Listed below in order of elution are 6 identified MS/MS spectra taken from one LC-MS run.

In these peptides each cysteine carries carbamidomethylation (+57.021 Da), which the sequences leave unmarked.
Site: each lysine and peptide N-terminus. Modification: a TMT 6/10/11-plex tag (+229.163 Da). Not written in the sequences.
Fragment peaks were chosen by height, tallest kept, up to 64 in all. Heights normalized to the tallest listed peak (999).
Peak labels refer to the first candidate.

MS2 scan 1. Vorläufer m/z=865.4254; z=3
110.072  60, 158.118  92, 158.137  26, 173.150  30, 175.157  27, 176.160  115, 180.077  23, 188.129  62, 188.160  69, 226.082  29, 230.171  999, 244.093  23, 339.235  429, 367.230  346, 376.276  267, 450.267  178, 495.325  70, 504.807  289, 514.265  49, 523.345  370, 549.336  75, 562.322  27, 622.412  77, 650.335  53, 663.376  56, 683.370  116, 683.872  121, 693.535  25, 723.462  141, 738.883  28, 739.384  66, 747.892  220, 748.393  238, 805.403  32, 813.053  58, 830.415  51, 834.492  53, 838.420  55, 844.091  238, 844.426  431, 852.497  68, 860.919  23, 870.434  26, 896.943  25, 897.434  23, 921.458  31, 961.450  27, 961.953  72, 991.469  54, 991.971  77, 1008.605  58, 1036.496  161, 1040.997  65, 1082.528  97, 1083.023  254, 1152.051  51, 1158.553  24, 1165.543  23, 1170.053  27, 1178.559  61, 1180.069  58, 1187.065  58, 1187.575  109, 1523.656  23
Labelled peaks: 110.07 (imm H), 226.08 (internal NE-18), 230.17 (tag ion), 244.09 (internal NE), 339.24 (a1), 367.23 (b1), 376.28 (y1), 450.27 (b2-64), 504.81 (y6^2+), 514.27 (b2), 523.35 (y2), 549.34 (b3-64), 562.32 (y7^2+), 622.41 (y3), 663.38 (b4-64), 683.37 (y9^2+), 683.87 (y9^2+ M+1), 723.46 (y4), 738.88 (y10-18^2+), 739.38 (y10-17^2+), 747.89 (y10^2+), 748.39 (y10^2+ M+1), 805.40 (y11^2+), 834.49 (y5-18), 844.09 (parent-64^3+), 844.43 (parent-64^3+ M+1), 852.50 (y5), 860.92 (y12-18^2+), 921.46 (b6-64), 991.47 (y14^2+), 991.97 (y14^2+ M+1), 1008.61 (y6), 1036.50 (b7-64), 1041.00 (y15^2+)
Candidates, best first:
1) HM(+15.99)VNEEDENQDRETVFK (confidence 0.99)
Modified residues: oxidation on M2; Formula: C103[13C]8H174N28[15N]2O39S; Error: +2.3 ppm; Bond coverage: 13 of 16; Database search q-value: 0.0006; Organism: Mus musculus; Neutral mass: 2593.254 Da

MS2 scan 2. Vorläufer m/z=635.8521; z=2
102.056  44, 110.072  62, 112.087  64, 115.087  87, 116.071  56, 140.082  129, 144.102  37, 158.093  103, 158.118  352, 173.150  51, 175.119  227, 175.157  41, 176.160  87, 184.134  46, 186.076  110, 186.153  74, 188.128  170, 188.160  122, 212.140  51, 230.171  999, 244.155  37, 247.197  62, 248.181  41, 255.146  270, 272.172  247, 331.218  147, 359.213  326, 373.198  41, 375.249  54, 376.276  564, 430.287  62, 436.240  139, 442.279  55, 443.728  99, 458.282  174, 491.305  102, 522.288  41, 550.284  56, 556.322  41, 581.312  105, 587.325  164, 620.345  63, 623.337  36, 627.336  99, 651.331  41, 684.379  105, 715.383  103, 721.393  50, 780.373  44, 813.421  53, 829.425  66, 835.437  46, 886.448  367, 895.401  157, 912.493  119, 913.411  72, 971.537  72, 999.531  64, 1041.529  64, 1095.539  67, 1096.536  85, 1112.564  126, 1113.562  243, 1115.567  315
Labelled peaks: 102.06 (imm E), 112.09 (imm R-17), 158.09 (y1-17), 175.12 (y1), 230.17 (tag ion), 255.15 (y2-17), 272.17 (y2), 331.22 (a1), 359.21 (b1), 430.29 (a2), 442.28 (y4), 458.28 (b2), 556.32 (y5), 587.33 (b3), 627.34 (parent-17^2+), 684.38 (y6), 715.38 (b4), 813.42 (y7), 829.43 (b5), 886.45 (b6), 912.49 (y8), 971.54 (a7), 999.53 (b7)
Candidates, best first:
1) EVEQNGIPR (confidence 0.99)
Modified residues: only the fixed ones; Formula: C51[13C]4H92N15[15N]O18; Error: +1.3 ppm; Bond coverage: 8 of 8; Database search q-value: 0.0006; Organism: Mus musculus; Neutral mass: 1269.690 Da

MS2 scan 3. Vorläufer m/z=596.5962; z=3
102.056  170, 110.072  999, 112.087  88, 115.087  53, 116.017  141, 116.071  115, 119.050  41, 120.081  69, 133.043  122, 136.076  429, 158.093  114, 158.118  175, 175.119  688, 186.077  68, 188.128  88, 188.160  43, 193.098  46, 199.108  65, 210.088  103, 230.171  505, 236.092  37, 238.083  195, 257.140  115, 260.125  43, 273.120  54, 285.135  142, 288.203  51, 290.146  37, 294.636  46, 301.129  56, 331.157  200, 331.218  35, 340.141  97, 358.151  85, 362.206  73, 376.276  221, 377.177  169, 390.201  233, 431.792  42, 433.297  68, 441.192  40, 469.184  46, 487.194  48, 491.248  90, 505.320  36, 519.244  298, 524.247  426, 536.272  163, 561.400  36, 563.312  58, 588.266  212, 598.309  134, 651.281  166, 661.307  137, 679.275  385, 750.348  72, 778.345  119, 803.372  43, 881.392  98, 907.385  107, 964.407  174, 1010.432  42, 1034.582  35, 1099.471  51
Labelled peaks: 102.06 (imm E), 110.07 (imm H), 112.09 (imm R-17), 120.08 (imm F), 133.04 (imm C(cam)), 136.08 (imm Y), 158.09 (y1-17), 175.12 (y1), 230.17 (tag ion), 257.14 (internal HF-28), 273.12 (y2-17), 285.14 (internal HF), 290.15 (y2), 301.13 (internal YH), 331.16 (y5^2+), 358.15 (internal GYH), 362.21 (a1), 377.18 (y3), 390.20 (b1), 487.19 (internal EGYH), 491.25 (a2), 519.24 (b2), 524.25 (y4), 651.28 (a3), 661.31 (y5), 679.28 (b3), 750.35 (a4), 778.35 (b4), 881.39 (y7), 907.39 (b5), 964.41 (b6), 1010.43 (y8)
Candidates, best first:
1) CECVEGYHFSDR (confidence 0.99)
Modified residues: only the fixed ones; Formula: C72[13C]4H111N20[15N]O25S2; Error: +3.5 ppm; Bond coverage: 11 of 11; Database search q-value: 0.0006; Organism: Mus musculus; Neutral mass: 1786.767 Da

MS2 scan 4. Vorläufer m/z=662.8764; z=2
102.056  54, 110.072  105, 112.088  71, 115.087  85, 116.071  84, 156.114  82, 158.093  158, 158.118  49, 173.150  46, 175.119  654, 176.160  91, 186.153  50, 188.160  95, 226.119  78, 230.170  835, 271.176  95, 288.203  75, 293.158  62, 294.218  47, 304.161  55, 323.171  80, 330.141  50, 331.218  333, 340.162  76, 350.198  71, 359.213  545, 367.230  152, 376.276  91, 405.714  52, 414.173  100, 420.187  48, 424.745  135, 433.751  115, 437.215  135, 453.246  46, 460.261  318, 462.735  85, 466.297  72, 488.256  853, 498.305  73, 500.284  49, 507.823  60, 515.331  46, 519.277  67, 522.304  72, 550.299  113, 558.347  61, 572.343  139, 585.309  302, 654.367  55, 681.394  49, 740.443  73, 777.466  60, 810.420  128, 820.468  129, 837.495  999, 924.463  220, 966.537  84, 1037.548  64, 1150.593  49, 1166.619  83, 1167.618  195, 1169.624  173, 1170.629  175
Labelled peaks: 102.06 (imm E), 112.09 (imm R-17), 158.09 (y1-17), 175.12 (y1), 226.12 (internal PQ), 230.17 (tag ion), 271.18 (y2-17), 288.20 (y2), 323.17 (internal PPQ), 331.22 (a1), 340.16 (internal PQN), 359.21 (b1), 437.22 (internal PPQN), 453.25 (internal PQNL), 460.26 (a2), 488.26 (b2), 498.31 (y4-17), 515.33 (y4), 550.30 (internal PPQNL), 585.31 (b3), 654.37 (parent-17^2+), 740.44 (y6), 810.42 (b5), 820.47 (y7-17), 837.50 (y7), 924.46 (b6), 966.54 (y8), 1037.55 (b7)
Candidates, best first:
1) EEPPQNLLR (confidence 0.99)
Modified residues: only the fixed ones; Formula: C55[13C]4H98N15[15N]O18; Error: +2.5 ppm; Bond coverage: 7 of 8; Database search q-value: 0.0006; Organism: Mus musculus; Neutral mass: 1323.738 Da

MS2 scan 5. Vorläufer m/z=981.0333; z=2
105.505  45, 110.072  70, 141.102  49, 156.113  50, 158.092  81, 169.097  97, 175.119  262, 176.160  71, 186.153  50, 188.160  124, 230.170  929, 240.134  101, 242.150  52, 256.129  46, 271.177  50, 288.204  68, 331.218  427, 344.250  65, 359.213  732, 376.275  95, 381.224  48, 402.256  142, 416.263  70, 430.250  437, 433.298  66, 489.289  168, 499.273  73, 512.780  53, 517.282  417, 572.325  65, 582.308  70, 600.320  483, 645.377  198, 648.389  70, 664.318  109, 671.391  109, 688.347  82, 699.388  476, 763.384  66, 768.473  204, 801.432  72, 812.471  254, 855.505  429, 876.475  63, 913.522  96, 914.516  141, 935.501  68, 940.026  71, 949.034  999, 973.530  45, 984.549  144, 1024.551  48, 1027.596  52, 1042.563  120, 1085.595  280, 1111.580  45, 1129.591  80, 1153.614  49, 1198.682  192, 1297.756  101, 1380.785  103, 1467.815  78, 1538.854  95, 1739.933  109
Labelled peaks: 141.10 (internal PA-28), 158.09 (y1-17), 169.10 (internal PA), 175.12 (y1), 230.17 (tag ion), 240.13 (internal PAA), 242.15 (internal LQ), 256.13 (internal SPA), 271.18 (y2-17), 288.20 (y2), 331.22 (a1), 359.21 (b1), 402.26 (a2), 416.26 (y3), 430.25 (b2), 489.29 (a3), 499.27 (b3-18), 517.28 (b3), 600.32 (b4-64), 664.32 (b4), 699.39 (b5-64), 763.38 (b5), 768.47 (y7), 812.47 (b6-64), 855.51 (y8), 876.48 (b6), 913.52 (b7-64), 949.03 (parent-64^2+), 984.55 (y9), 1042.56 (b8-64), 1085.60 (y10), 1129.59 (b9-64), 1198.68 (y11), 1297.76 (y12), 1380.79 (y13-64), 1467.82 (y14-64), 1538.85 (y15-64)
Candidates, best first:
1) EASM(+15.99)VITESPAALQLR (confidence 0.99)
Modified residues: oxidation on M4; Formula: C81[13C]4H146N21[15N]O28S; Error: +0.9 ppm; Bond coverage: 12 of 15; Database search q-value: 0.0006; Organism: Mus musculus; Neutral mass: 1960.052 Da

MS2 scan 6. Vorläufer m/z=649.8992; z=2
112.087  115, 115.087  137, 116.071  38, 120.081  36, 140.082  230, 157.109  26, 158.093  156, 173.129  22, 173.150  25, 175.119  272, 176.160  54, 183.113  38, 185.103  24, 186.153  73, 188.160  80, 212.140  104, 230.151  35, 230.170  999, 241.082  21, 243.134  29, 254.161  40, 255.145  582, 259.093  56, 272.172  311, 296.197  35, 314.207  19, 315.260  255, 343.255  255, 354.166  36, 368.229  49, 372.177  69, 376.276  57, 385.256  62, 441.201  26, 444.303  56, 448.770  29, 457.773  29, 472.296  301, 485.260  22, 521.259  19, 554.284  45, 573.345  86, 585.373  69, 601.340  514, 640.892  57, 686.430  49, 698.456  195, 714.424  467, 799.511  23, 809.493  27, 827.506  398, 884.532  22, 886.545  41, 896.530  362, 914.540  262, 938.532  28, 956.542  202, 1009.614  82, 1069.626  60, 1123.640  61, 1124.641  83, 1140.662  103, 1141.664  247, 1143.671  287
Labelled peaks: 112.09 (imm R-17), 157.11 (y1-18), 158.09 (y1-17), 175.12 (y1), 230.17 (tag ion), 241.08 (internal EE-18), 243.13 (internal EL), 254.16 (y2-18), 255.15 (y2-17), 259.09 (internal EE), 272.17 (y2), 296.20 (internal LLS-18), 314.21 (internal LLS), 315.26 (a1), 343.26 (b1), 354.17 (internal EEL-18), 368.23 (y3-17), 372.18 (internal EEL), 385.26 (y3), 444.30 (a2), 472.30 (b2), 485.26 (internal EELL), 573.35 (a3), 585.37 (y5), 601.34 (b3), 640.89 (parent-18^2+), 686.43 (a4), 698.46 (y6), 714.42 (b4), 799.51 (a5), 809.49 (b5-18), 827.51 (b5), 886.55 (a6), 896.53 (b6-18), 914.54 (b6), 938.53 (y8-18), 956.54 (y8), 1009.61 (b7-18)
Candidates, best first:
1) IEELLSLPR (confidence 0.99)
Modified residues: only the fixed ones; Formula: C56[13C]4H104N13[15N]O17; Error: +2.3 ppm; Bond coverage: 8 of 8; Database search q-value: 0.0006; Organism: Mus musculus; Neutral mass: 1297.784 Da

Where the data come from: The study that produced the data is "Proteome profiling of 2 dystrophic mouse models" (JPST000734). Sample origin: Mus musculus. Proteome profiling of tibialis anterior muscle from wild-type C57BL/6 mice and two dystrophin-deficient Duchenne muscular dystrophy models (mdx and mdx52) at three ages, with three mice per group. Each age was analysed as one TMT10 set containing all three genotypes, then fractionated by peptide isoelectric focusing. Recorded for this sample: strain: C57BL/6 background; material: tibialis anterior muscle; health: mixed: healthy and Duchenne muscular dystrophy models; time: 80 weeks of age; multiplexed genotypes: wild type, mdx, mdx52 (3 mice each); fraction: IEF fraction 46. enzyme=trypsin. Fragmentation by HCD; spectra measured on Q Exactive.